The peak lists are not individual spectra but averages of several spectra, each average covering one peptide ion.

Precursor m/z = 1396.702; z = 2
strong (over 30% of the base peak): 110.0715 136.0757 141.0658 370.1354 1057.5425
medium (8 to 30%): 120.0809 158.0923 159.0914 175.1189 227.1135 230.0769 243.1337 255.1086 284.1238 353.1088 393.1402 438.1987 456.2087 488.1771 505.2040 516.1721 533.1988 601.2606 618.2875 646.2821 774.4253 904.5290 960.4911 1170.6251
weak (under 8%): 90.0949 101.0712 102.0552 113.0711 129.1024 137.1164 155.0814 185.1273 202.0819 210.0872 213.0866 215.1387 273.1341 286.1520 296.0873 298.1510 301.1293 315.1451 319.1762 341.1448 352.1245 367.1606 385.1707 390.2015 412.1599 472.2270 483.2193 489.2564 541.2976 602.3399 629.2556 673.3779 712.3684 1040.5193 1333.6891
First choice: M[Oxidation]AKNIQAIRGMNDYLPGETAIWQR
Match confidence: 0.70
Other candidates: MAKNIQAIRGM[Oxidation]NDYLPGETAIWQR (0.20)
The doubt is over which residue is modified.
Protein match: Histidine--tRNA ligase (hisS, P60906) | Position in protein: 1-24 | Protein's organism: Escherichia coli
Peaks accounted for (top candidate): 101.0712 imm(Q), 102.0552 imm(E), 136.0757 imm(Y), 155.0814 b2-CH4SO, 158.0923 y1-NH3, 159.0914 imm(W), 175.1189 y1, 284.1238 int PGE, 286.1520 y2-NH3, 319.1762 a3, 385.1707 int PGET, 393.1402 int NDY, 456.2087 int PGETA, 472.2270 y3-NH3, 489.2564 y3, 602.3399 y4, 673.3779 y5, 774.4253 y6, 960.4911 y8, 1040.5193 y9-NH3, 1057.5425 y9, 1170.6251 y10, 1333.6891 y11

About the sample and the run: The biological source of the sample is Escherichia coli. Spectra were acquired by HCD fragmentation.